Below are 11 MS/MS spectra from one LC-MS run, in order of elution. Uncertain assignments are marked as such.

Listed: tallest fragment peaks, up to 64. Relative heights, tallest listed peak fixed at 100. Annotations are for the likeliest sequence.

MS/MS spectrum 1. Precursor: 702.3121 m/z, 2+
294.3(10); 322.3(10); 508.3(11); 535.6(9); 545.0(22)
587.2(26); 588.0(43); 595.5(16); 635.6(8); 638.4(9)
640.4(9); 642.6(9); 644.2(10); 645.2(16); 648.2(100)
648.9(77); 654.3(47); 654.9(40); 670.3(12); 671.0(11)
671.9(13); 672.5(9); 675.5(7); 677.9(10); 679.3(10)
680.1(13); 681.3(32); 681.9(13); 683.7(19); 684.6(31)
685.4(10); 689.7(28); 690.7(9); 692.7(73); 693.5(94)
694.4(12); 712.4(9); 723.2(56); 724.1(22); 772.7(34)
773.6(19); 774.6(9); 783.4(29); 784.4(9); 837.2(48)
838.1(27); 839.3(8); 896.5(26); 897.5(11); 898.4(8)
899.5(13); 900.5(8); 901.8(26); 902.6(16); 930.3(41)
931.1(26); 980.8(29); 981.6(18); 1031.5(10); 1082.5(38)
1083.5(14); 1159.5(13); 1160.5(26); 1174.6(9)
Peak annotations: 294.3 = a2; 322.3 = b2; 508.3 = b4; 675.5 = b6-NH3; 693.5 = parent-H2O++; 712.4 = y6; 783.4 = y7; 784.4 = y7 isotope; 896.5 = y8; 897.5 = y8 isotope; 1082.5 = y10; 1083.5 = y10 isotope
Ranking:
1. C[+71.0371]FGELAM[+15.9949]TTESK 40%
2. something unlisted 60%

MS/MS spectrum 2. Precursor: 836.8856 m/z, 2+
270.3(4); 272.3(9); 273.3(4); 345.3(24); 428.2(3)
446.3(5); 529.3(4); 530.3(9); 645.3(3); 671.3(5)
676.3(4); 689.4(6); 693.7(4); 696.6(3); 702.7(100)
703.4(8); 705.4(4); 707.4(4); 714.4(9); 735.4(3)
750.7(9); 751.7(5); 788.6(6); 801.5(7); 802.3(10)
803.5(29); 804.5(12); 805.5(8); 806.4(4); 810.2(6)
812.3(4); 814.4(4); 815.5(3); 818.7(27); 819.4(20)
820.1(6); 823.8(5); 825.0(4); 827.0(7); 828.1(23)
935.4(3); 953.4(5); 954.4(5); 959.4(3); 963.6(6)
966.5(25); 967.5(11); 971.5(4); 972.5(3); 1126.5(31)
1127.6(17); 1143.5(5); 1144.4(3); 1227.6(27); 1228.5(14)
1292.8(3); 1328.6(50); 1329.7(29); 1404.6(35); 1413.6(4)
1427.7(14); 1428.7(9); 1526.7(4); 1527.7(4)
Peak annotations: 345.3 = b3; 428.2 = b4-H2O; 446.3 = b4; 529.3 = b5-H2O; 530.3 = y5; 645.3 = y6; 689.4 = b6-H2O; 707.4 = b6; 714.4 = y13++; 803.5 = y8; 804.5 = y8 isotope; 828.1 = parent-H2O++; 953.4 = b8-H2O; 954.4 = b8-NH3; 966.5 = y9; 967.5 = y9 isotope; 971.5 = b8; 1126.5 = y10; 1127.6 = y10 isotope; 1143.5 = b10; 1144.4 = b10 isotope; 1227.6 = y11; 1228.5 = y11 isotope; 1328.6 = y12; 1329.7 = y12 isotope; 1413.6 = b13; 1427.7 = y13; 1428.7 = y13 isotope; 1526.7 = b14; 1527.7 = b14 isotope
Ranking:
1. C[+71.0371]AVTTC[+57.0215]YTGDNGVLK 75%
2. something unlisted 25%

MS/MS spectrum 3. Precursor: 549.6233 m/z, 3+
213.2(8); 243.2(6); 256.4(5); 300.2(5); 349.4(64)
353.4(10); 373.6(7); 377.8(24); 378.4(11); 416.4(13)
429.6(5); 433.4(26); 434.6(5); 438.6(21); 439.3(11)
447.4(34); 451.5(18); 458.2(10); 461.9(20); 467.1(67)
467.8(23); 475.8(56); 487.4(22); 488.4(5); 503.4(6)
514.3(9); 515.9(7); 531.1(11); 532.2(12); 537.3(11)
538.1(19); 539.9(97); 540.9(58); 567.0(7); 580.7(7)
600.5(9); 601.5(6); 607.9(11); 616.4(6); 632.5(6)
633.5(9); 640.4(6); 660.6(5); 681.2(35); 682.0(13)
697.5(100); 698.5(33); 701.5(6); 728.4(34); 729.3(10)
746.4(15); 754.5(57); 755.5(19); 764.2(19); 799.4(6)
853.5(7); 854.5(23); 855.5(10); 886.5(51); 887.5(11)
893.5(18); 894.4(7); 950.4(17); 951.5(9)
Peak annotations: 243.2 = y2-NH3; 349.4 = y7++; 373.6 = b6++; 377.8 = y8++; 416.4 = y4; 447.4 = b7++; 451.5 = y9++; 475.8 = b8++; 487.4 = y5; 488.4 = y5 isotope; 503.4 = b4; 580.7 = b10++; 600.5 = y6; 616.4 = b11++; 697.5 = y7; 698.5 = y7 isotope; 701.5 = y13++; 746.4 = b6; 754.5 = y8; 755.5 = y8 isotope; 893.5 = b7; 894.4 = b7 isotope; 950.4 = b8; 951.5 = b8 isotope
Ranking:
1. C[+71.0371]AKEENFGPIAGVIK 70%
2. something unlisted 30%

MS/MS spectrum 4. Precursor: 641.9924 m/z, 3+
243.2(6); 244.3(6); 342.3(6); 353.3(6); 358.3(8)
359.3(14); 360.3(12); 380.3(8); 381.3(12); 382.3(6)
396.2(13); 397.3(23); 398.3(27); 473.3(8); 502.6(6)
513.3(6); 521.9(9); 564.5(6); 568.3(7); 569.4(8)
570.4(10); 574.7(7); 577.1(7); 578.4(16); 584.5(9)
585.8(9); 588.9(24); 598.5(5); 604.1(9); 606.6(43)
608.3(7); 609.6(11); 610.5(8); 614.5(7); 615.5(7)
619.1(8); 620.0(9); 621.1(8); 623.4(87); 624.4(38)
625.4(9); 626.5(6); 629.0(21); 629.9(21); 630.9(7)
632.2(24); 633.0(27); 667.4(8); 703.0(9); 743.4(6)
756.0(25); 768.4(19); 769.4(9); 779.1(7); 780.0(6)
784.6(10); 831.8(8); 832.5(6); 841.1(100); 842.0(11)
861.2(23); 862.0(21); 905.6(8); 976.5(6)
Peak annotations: 243.2 = b2; 521.9 = b10++; 568.3 = y4; 569.4 = b11-H2O++; 578.4 = b11++; 604.1 = y16+++; 620.0 = b12-H2O++; 629.0 = b12++; 667.4 = y5; 743.4 = b7; 756.0 = y13++; 768.4 = y6; 769.4 = y6 isotope; 841.1 = y15++; 905.6 = y16++
Ranking:
1. LEGLSKDPSDITVEEYK at M+1 99%
Formula: C84H135N19O32
Explained intensity: 28%

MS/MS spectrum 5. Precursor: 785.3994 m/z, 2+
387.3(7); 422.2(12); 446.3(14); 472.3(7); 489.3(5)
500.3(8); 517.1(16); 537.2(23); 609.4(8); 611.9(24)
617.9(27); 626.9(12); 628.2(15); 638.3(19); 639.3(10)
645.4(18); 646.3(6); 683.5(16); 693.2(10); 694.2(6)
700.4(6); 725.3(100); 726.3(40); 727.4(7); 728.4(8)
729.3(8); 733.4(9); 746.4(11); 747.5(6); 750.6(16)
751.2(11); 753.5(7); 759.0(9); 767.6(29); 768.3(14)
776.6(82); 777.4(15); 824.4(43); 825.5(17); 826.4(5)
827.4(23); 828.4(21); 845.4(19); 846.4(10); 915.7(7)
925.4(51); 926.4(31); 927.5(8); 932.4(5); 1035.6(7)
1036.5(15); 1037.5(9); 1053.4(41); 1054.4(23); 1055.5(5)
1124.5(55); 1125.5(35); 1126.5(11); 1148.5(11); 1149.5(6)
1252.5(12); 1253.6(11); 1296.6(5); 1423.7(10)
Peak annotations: 422.2 = y3; 446.3 = b4; 489.3 = a5; 500.3 = b5-NH3; 517.1 = b5; 537.2 = y4; 626.9 = y11++; 628.2 = b6-NH3; 638.3 = y5; 639.3 = y5 isotope; 645.4 = b6; 646.3 = b6 isotope; 683.5 = y12++; 725.3 = y6; 726.3 = y6 isotope; 728.4 = b7-H2O; 729.3 = b7-NH3; 746.4 = b7; 747.5 = b7 isotope; 776.6 = parent-H2O++; 824.4 = y7; 825.5 = y7 isotope; 827.4 = b8-H2O; 845.4 = b8; 846.4 = b8 isotope; 925.4 = y8; 926.4 = y8 isotope; 932.4 = b9; 1035.6 = y9-H2O; 1036.5 = y9-NH3; 1037.5 = y9-NH3 isotope; 1053.4 = y9; 1054.4 = y9 isotope; 1124.5 = y10; 1125.5 = y10 isotope; 1148.5 = b11; 1149.5 = b11 isotope; 1252.5 = y11; 1253.6 = y11 isotope; 1423.7 = b13
Ranking:
1. FGIQAQTVSTN[+0.9840]FQK 95%
Formula: C70H108N18O23
Explained intensity: 76%

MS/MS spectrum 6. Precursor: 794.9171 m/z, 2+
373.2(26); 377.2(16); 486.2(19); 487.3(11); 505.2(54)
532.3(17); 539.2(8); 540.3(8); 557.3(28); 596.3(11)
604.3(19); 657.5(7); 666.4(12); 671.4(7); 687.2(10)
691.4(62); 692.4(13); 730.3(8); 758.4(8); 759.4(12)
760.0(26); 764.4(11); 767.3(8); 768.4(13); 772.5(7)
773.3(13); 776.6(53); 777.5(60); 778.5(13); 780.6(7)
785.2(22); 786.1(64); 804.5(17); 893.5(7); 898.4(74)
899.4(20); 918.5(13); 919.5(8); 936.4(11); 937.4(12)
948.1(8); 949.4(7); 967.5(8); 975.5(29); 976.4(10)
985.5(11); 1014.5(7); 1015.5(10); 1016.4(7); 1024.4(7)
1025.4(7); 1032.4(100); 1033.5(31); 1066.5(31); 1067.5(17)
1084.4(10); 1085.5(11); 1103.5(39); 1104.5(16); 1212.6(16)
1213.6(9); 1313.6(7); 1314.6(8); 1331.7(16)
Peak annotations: 373.2 = b3; 377.2 = y3; 486.2 = b4; 505.2 = y4; 539.2 = b5-H2O; 557.3 = b5; 596.3 = b6-H2O; 604.3 = y5; 666.4 = y13++; 671.4 = b7; 691.4 = y6; 692.4 = y6 isotope; 767.3 = b8-H2O; 786.1 = parent-H2O++; 804.5 = y7; 898.4 = b9; 899.4 = b9 isotope; 918.5 = y8; 919.5 = y8 isotope; 967.5 = b10-H2O; 975.5 = y9; 976.4 = y9 isotope; 985.5 = b10; 1014.5 = y10-H2O; 1015.5 = y10-NH3; 1016.4 = y10-NH3 isotope; 1032.4 = y10; 1033.5 = y10 isotope; 1066.5 = b11-H2O; 1084.4 = b11; 1085.5 = y11-H2O; 1103.5 = y11; 1104.5 = y11 isotope; 1212.6 = b12; 1213.6 = b12 isotope; 1314.6 = y13-NH3; 1331.7 = y13
Ranking:
1. [+57.0215]-SIDLAGGNLSVQTTR 70%
2. something unlisted 30%

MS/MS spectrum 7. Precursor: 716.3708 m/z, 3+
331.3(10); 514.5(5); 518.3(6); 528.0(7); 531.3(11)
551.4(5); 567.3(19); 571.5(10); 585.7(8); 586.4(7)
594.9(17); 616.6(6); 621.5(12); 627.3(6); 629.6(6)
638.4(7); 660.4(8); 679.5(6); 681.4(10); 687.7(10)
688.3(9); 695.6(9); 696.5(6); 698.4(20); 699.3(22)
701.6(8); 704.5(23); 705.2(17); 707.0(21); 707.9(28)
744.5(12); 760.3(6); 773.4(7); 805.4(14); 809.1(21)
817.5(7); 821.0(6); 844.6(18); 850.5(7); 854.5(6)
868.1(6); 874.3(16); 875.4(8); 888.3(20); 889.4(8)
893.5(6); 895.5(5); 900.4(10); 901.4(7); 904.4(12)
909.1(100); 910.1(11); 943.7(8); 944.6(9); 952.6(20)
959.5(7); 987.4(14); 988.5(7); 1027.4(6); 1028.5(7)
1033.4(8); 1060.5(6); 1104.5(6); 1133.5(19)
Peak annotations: 331.3 = y3; 531.3 = y5; 551.4 = b10++; 594.9 = b11++; 621.5 = b12-H2O++; 660.4 = y6; 687.7 = b13++; 704.5 = b6; 744.5 = b14++; 773.4 = y7; 809.1 = b15++; 817.5 = b7; 844.6 = b16++; 874.3 = b8; 875.4 = b8 isotope; 888.3 = y8; 889.4 = y8 isotope; 909.1 = b17++; 952.6 = b18++; 959.5 = y9; 987.4 = b9; 988.5 = b9 isotope; 1028.5 = y10-H2O
Ranking:
1. [+57.0215]-IAHLDPLGINSADLEAESPK 65%
2. something unlisted 35%

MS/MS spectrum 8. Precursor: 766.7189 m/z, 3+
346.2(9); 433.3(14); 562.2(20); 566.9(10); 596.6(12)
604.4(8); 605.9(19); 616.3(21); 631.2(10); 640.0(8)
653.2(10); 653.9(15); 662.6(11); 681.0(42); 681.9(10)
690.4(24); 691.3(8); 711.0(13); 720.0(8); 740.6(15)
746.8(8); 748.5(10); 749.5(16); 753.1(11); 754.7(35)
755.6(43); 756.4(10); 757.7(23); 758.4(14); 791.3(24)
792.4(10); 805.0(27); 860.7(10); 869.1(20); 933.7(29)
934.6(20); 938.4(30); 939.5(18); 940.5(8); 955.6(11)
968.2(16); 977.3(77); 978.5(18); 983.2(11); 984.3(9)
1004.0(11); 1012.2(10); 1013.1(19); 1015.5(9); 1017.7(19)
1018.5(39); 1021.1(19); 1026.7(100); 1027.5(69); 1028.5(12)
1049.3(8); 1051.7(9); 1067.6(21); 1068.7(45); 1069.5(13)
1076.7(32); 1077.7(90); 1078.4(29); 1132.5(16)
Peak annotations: 346.2 = y3; 433.3 = y4; 562.2 = y5; 566.9 = b10++; 616.3 = b11++; 681.0 = b12++; 690.4 = y6; 691.3 = y6 isotope; 754.7 = b13++; 791.3 = y7; 792.4 = y7 isotope; 805.0 = b14++; 869.1 = b15++; 933.7 = b16++; 938.4 = y8; 977.3 = b17++; 983.2 = y17++; 1015.5 = b9-H2O; 1026.7 = y18++; 1049.3 = y9-H2O; 1076.7 = b19++; 1132.5 = b10
Ranking:
1. FVSSN[+0.9840]RLPMVVEFTQESAQK 65%
2. something unlisted 35%

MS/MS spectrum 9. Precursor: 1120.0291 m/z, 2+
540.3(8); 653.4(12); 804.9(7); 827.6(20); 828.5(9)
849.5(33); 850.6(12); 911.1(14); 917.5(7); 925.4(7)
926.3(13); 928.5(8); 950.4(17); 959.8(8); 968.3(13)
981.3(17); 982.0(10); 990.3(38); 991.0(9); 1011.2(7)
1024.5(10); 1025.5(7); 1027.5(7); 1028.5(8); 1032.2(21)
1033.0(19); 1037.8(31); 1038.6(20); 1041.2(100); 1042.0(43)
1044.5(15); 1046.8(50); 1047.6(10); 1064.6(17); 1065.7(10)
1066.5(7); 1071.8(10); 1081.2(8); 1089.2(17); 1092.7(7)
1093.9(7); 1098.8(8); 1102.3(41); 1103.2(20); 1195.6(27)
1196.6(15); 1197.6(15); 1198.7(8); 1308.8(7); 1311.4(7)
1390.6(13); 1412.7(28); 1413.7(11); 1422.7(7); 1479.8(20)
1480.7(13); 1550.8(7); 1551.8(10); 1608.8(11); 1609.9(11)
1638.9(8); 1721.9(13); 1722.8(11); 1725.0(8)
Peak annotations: 540.3 = y4; 653.4 = y5; 849.5 = y7; 850.6 = y7 isotope; 950.4 = y8; 1027.5 = b12-NH3; 1044.5 = b12; 1064.6 = y9; 1065.7 = y9 isotope; 1195.6 = y10; 1196.6 = y10 isotope; 1308.8 = y11; 1390.6 = b15; 1422.7 = y12; 1479.8 = y13; 1480.7 = y13 isotope; 1550.8 = y14; 1725.0 = y16
Ranking:
1. ASPSTASSAGNIMNTPVLQELE + a sodium ion in place of a proton (+21.982 Da) (site open) 90%

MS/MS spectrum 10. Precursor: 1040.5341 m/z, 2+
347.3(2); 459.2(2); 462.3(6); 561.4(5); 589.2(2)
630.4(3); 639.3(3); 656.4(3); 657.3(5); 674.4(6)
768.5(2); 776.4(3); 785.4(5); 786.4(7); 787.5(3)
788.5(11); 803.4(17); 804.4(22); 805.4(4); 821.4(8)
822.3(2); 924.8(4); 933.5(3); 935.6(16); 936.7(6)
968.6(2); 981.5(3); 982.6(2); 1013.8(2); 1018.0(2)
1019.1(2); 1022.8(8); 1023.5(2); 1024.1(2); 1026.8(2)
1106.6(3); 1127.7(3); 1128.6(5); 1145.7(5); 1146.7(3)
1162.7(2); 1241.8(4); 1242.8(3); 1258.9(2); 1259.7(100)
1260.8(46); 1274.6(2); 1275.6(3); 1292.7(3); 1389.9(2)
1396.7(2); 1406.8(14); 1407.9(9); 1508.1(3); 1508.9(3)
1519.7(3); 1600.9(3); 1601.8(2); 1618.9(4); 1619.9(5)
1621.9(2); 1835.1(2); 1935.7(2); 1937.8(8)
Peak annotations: 347.3 = y3; 459.2 = b4; 462.3 = y4; 561.4 = y5; 630.4 = y11++; 656.4 = b6-H2O; 657.3 = b6-NH3; 788.5 = y7; 803.4 = b7-H2O; 804.4 = b7-NH3; 805.4 = b7-NH3 isotope; 821.4 = b7; 822.3 = b7 isotope; 933.5 = y16++; 935.6 = y8; 936.7 = y8 isotope; 1127.7 = b10-H2O; 1128.6 = b10-NH3; 1162.7 = y10; 1241.8 = y11-H2O; 1259.7 = y11; 1260.8 = y11 isotope; 1275.6 = b11-NH3; 1292.7 = b11; 1389.9 = y12-NH3; 1406.8 = y12; 1407.9 = y12 isotope; 1519.7 = b13; 1600.9 = b14-H2O; 1618.9 = b14; 1619.9 = b14 isotope; 1621.9 = y14; 1835.1 = b16
Ranking:
1. TLEDNTFPQVFNIVN[+0.9840]TVK 90%
2. TLEDNTFPQVFN[+0.9840]IVNTVK 5%
The doubt is over which residue is modified.
Formula: C94H146N22O31
Explained intensity: 76%

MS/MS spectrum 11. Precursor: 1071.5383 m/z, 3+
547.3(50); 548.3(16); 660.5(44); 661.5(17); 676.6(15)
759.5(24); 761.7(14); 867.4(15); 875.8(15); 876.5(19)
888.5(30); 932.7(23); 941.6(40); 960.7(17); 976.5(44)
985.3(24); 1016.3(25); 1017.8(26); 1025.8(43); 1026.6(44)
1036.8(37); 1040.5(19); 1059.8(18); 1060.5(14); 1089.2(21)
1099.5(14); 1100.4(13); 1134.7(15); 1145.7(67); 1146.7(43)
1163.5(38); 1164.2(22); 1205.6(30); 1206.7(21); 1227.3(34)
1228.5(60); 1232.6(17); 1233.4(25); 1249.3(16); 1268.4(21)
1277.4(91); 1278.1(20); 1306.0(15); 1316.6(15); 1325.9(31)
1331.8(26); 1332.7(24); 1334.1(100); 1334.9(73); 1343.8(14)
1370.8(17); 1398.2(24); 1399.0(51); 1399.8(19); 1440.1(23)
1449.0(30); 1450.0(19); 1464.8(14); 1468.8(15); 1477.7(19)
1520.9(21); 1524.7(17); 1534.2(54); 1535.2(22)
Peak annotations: none
Ranking: unassigned

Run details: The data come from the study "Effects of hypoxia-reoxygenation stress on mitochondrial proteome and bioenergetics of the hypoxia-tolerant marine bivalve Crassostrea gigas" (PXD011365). This one is from Magallana gigas. Sample conditions: material: gill mitochondria; extract: phosphoprotein-enriched mitochondrial proteins. The digestion used trypsin. Fragmentation: CID. Fragment masses are of low resolution, good to about 0.5 m/z.